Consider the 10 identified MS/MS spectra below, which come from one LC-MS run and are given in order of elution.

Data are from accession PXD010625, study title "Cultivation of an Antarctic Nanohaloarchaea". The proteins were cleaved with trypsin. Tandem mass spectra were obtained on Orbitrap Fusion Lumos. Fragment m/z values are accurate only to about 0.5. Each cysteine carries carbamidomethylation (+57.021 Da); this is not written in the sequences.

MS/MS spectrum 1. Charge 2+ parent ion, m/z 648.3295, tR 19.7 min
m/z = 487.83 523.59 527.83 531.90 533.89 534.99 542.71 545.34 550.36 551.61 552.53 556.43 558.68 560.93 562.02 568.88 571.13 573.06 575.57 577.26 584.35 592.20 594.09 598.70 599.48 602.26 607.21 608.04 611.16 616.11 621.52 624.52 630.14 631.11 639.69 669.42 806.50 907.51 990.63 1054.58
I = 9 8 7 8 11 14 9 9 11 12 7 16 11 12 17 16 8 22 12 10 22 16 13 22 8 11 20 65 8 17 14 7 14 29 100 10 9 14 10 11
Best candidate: QLM[Oxidation]THINHASK
Match confidence: 99%
Monoisotopic mass: 1294.6452 Da; Mass error: -0.6 ppm; Matched intensity: 31%
Peak annotations:
m/z 527.83: y9^2+
m/z 531.90: b9^2+
m/z 556.43: y5
m/z 584.35: y10^2+
m/z 639.69: precursor-H2O^2+
m/z 669.42: y6
m/z 806.50: y7
m/z 907.51: y8
m/z 1054.58: y9

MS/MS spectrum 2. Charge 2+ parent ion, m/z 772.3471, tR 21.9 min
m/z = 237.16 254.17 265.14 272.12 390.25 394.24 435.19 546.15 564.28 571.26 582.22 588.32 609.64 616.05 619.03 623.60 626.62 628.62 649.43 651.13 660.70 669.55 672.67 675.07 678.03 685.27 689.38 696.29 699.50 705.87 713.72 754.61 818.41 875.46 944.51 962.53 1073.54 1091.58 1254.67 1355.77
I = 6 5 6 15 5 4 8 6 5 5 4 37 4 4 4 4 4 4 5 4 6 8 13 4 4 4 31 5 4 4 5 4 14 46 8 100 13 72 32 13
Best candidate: STTYESGETPTGGTR
Match confidence: 99%
Monoisotopic mass: 1542.6798 Da; Mass error: -0.1 ppm; Matched intensity: 79%
Peak annotations:
m/z 272.12: b3-H2O
m/z 390.25: y4
m/z 435.19: b4-H2O
m/z 564.28: b5-H2O
m/z 571.26: y6-NH3
m/z 582.22: b5
m/z 588.32: y6
m/z 669.55: y13-H2O^2+
m/z 689.38: y7
m/z 818.41: y8
m/z 875.46: y9
m/z 944.51: y10-H2O
m/z 962.53: y10
m/z 1073.54: y11-H2O
m/z 1091.58: y11
m/z 1254.67: y12
m/z 1355.77: y13

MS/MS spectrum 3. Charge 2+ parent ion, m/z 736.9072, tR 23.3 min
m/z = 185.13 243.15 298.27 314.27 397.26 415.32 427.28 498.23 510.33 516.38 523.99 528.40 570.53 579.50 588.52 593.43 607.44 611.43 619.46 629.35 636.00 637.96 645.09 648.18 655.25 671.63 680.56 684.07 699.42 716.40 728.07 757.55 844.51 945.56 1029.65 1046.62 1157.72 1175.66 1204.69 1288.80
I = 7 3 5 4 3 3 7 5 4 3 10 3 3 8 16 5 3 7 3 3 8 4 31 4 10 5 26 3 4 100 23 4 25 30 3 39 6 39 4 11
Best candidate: IAIETTKPTNTQR
Match confidence: 99%
Monoisotopic mass: 1471.7995 Da; Mass error: +0.3 ppm; Matched intensity: 86%
Peak annotations:
m/z 185.13: b2
m/z 298.27: b3
m/z 427.28: b4
m/z 510.33: b5-H2O
m/z 523.99: y9^2+
m/z 528.40: b5
m/z 588.52: y10^2+
m/z 611.43: b6-H2O
m/z 619.46: y5
m/z 629.35: b6
m/z 636.00: y11-H2O^2+
m/z 645.09: y11^2+
m/z 680.56: y12^2+
m/z 699.42: y6-NH3
m/z 716.40: y6
m/z 728.07: precursor-H2O^2+
m/z 757.55: b7
m/z 844.51: y7
m/z 945.56: y8
m/z 1029.65: y9-NH3
m/z 1046.62: y9
m/z 1157.72: y10-H2O
m/z 1175.66: y10
m/z 1288.80: y11

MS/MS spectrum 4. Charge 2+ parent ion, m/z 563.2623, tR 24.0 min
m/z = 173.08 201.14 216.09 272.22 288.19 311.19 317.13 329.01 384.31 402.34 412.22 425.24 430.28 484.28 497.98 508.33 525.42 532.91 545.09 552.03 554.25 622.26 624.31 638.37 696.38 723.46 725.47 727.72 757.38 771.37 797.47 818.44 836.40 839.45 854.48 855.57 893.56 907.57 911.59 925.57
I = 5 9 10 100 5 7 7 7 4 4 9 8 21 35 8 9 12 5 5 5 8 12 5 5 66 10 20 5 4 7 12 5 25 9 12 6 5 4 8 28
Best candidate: [Acetyl]-ATNTPDPDPR
Match confidence: 99%
Monoisotopic mass: 1124.5098 Da; Mass error: +0.2 ppm; Matched intensity: 61%
Peak annotations:
m/z 272.22: y2
m/z 311.19: b3-H2O
m/z 402.34: a4
m/z 412.22: b4-H2O
m/z 430.28: b4
m/z 484.28: y4
m/z 554.25: precursor-H2O^2+
m/z 624.31: b6-H2O
m/z 696.38: y6
m/z 797.47: y7
m/z 836.40: b8-H2O
m/z 854.48: b8
m/z 855.57: b8 13C
m/z 893.56: y8-H2O
m/z 911.59: y8

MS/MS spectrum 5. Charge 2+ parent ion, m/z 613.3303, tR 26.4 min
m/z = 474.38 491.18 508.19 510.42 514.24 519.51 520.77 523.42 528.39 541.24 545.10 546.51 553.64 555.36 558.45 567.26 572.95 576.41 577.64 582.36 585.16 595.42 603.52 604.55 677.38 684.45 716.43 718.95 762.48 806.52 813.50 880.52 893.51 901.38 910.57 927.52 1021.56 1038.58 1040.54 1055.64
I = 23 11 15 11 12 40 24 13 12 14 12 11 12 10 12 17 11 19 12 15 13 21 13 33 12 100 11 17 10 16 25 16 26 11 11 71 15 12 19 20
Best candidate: VAQNEPIGIER
Match confidence: 99%
Monoisotopic mass: 1224.6463 Da; Mass error: -0.2 ppm; Matched intensity: 43%
Peak annotations:
m/z 474.38: y4
m/z 519.51: y9-H2O^2+
m/z 528.39: y9^2+
m/z 604.55: precursor-H2O^2+
m/z 684.45: y6
m/z 813.50: y7
m/z 927.52: y8
m/z 1038.58: y9-NH3
m/z 1055.64: y9

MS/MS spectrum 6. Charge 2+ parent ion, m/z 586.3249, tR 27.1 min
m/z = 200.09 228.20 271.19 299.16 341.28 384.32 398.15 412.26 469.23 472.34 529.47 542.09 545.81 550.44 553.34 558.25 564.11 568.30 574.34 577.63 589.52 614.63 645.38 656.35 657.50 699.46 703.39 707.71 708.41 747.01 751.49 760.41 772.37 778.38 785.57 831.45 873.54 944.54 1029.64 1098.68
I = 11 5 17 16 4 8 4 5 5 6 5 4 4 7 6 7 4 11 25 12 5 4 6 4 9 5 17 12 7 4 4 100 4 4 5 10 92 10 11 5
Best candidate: AAGVLGEGATVAR
Match confidence: 99%
Monoisotopic mass: 1170.6357 Da; Mass error: -0.4 ppm; Matched intensity: 68%
Peak annotations:
m/z 200.09: b3
m/z 228.20: y2-H2O
m/z 271.19: a4
m/z 299.16: b4
m/z 384.32: a5
m/z 412.26: b5
m/z 469.23: b6
m/z 574.34: y6
m/z 577.63: precursor-H2O^2+
m/z 703.39: y7
m/z 708.41: b9-H2O
m/z 760.41: y8
m/z 873.54: y9
m/z 1029.64: y11

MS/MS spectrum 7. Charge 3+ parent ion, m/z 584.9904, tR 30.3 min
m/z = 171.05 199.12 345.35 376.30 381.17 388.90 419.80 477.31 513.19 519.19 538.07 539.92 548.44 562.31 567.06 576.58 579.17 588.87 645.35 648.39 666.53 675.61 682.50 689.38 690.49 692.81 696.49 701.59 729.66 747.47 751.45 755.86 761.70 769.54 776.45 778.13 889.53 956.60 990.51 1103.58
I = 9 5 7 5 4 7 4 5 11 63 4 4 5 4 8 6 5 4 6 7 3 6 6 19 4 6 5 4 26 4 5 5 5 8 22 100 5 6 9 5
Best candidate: VVPPEKLTISPDCGLK
Match confidence: 99%
Monoisotopic mass: 1751.9492 Da; Mass error: +0.1 ppm; Matched intensity: 71%
Peak annotations:
m/z 171.05: a2
m/z 199.12: b2
m/z 345.35: y6^2+
m/z 388.90: y7^2+
m/z 477.31: y4
m/z 513.19: y14-H2O^3+
m/z 519.19: y14^3+
m/z 689.38: y6
m/z 690.49: y6 13C
m/z 729.66: y13^2+
m/z 747.47: b14^2+
m/z 776.45: y7
m/z 778.13: y14^2+
m/z 889.53: y8
m/z 990.51: y9
m/z 1103.58: y10

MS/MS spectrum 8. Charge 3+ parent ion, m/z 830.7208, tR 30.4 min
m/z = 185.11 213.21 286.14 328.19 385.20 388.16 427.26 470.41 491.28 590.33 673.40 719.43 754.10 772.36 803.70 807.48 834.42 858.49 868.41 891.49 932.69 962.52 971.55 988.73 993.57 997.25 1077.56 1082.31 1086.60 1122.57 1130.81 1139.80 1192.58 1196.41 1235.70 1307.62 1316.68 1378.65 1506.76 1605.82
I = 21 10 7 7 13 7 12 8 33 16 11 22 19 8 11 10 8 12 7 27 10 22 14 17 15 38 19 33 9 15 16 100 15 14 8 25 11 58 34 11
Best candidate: VLDGIEEEVKADDDAGDEVGTTGR
Match confidence: 99%
Monoisotopic mass: 2489.1405 Da; Mass error: +0.0 ppm; Matched intensity: 74%
Peak annotations:
m/z 213.21: b2
m/z 328.19: b3
m/z 385.20: b4
m/z 470.41: a5
m/z 491.28: y5
m/z 590.33: y6
m/z 719.43: y7
m/z 754.10: y15^2+
m/z 803.70: y16^2+
m/z 834.42: y8
m/z 891.49: y9
m/z 932.69: y18^2+
m/z 962.52: y10
m/z 997.25: y19^2+
m/z 1077.56: y11
m/z 1082.31: y21^2+
m/z 1139.80: y22^2+
m/z 1192.58: y12
m/z 1196.41: y23^2+
m/z 1307.62: y13
m/z 1378.65: y14
m/z 1506.76: y15
m/z 1605.82: y16

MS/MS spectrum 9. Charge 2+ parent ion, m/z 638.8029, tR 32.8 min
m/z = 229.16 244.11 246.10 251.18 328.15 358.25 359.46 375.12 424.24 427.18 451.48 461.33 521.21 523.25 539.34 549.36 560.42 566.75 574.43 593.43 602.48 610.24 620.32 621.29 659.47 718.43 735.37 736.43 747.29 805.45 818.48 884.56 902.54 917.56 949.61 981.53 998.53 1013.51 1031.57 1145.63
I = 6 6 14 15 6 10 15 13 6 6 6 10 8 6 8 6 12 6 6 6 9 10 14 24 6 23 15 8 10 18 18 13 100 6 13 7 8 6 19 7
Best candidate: MNEPSPFDAIR
Match confidence: 99%
Monoisotopic mass: 1275.5918 Da; Mass error: -0.4 ppm; Matched intensity: 53%
Peak annotations:
m/z 229.16: b2-NH3
m/z 246.10: b2
m/z 358.25: b3-NH3
m/z 359.46: y3 or y6^2+
m/z 375.12: b3
m/z 621.29: y5
m/z 718.43: y6
m/z 805.45: y7
m/z 884.56: y8-H2O
m/z 902.54: y8
m/z 1013.51: y9-H2O
m/z 1031.57: y9
m/z 1145.63: y10

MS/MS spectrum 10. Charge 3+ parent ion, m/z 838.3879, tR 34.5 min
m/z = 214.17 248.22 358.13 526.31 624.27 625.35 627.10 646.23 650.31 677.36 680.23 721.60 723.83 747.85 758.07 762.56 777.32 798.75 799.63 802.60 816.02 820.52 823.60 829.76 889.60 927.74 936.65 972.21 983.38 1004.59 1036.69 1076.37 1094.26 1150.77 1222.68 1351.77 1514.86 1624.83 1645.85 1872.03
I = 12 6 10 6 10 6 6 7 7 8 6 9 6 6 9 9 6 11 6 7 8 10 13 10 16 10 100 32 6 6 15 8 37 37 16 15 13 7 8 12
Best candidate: VNLDEAPEMYEAFDAREEGVTK
Match confidence: 99%
Monoisotopic mass: 2512.1428 Da; Mass error: -0.4 ppm; Matched intensity: 71%
Peak annotations:
m/z 214.17: b2
m/z 248.22: y2
m/z 646.23: b11^2+
m/z 721.60: b7-H2O
m/z 758.07: y13^2+
m/z 823.60: y14^2+
m/z 889.60: y8
m/z 927.74: y16-H2O^2+
m/z 936.65: y16^2+
m/z 972.21: y17^2+
m/z 1004.59: y9
m/z 1036.69: y18^2+
m/z 1094.26: y19^2+
m/z 1150.77: y20^2+
m/z 1222.68: y11
m/z 1351.77: y12
m/z 1514.86: y13
m/z 1624.83: b14
m/z 1645.85: y14
m/z 1872.03: y16